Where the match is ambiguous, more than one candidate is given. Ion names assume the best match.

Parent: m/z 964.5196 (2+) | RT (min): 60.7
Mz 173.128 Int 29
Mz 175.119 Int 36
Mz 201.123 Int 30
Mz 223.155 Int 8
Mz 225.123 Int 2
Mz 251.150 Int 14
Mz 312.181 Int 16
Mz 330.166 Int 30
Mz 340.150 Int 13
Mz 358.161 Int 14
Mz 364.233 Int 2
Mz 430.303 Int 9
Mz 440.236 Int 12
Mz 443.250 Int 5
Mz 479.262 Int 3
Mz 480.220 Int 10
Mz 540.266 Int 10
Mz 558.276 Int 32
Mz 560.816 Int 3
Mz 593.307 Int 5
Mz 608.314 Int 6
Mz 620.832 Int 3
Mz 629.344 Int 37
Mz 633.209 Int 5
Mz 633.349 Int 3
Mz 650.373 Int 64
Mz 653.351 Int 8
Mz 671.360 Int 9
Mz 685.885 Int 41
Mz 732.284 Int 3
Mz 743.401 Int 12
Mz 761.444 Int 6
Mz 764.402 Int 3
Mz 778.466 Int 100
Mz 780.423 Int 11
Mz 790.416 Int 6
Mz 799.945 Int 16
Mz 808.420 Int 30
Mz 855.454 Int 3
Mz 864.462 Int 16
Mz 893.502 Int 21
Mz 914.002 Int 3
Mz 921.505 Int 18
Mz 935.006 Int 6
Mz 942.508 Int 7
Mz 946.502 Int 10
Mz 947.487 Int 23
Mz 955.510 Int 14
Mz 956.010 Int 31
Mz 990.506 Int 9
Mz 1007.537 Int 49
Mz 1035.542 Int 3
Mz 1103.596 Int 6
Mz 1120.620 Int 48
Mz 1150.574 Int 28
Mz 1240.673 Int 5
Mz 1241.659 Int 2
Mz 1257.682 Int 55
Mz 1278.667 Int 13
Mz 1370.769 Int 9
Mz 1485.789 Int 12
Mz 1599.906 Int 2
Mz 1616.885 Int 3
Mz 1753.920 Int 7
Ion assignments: y1 +R (175.119), y2 +H (312.181), y3 +Q (440.236), y5 +PI (650.373), y6 +K (778.466), y7 +D (893.502), y8 +N (1007.537), y9 +L (1120.620), y9^2+ (560.816), y10 +H (1257.682), y10^2+ (629.344), y11 +I (1370.769), y11^2+ (685.885), y12 +D (1485.789), y12^2+ (743.401), y13^2+ +L (799.945), y14^2+ +E (864.462), y15^2+ +V (914.002), b2 +TV (201.123), b3 +E (330.166), b4 +L (443.250), b5 +D (558.276), b6 +I (671.360), b7 +H (808.420), b8 +L (921.505), b9 +N (1035.542), b10 +D (1150.574), b11 +K (1278.667), b15 (1753.920), y5-17 (633.349), y6-17 (761.444), y8-17 (990.506), y9-17 (1103.596), y10-17^2+ (620.832), y14-18^2+ (855.454), b5-18 (540.266), b6-18 (653.351), b7-18 (790.416), a2 (173.128), a7 (780.423), prec-18^2+ (955.510), prec-17^2+ (956.010), internal IH-28 (223.155), internal IH (251.150), internal ELD-18 (340.150), internal ELD (358.161), internal IHL (364.233), internal LDIH (479.262), internal HLND (480.220)
Proposed peptide: TVELDIHLNDKPIQHR (confidence 99%)
PTMs: none
Molecular formula: C84H138N26O26
Monoisotopic mass: 1927.0276 Da
Precursor error: -1.5 ppm
Intensity explained: 91%
Bond coverage: 14 of 15
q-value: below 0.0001
Organism: Nematostella vectensis
Order not fixed by the main ion series: P12-I13

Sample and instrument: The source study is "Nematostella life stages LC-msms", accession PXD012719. The biological material was derived from Nematostella vectensis. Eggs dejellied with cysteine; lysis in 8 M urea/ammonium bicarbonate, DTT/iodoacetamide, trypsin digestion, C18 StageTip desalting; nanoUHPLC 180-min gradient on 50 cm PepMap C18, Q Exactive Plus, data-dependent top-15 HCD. Digest: trypsin. Frag. method: HCD.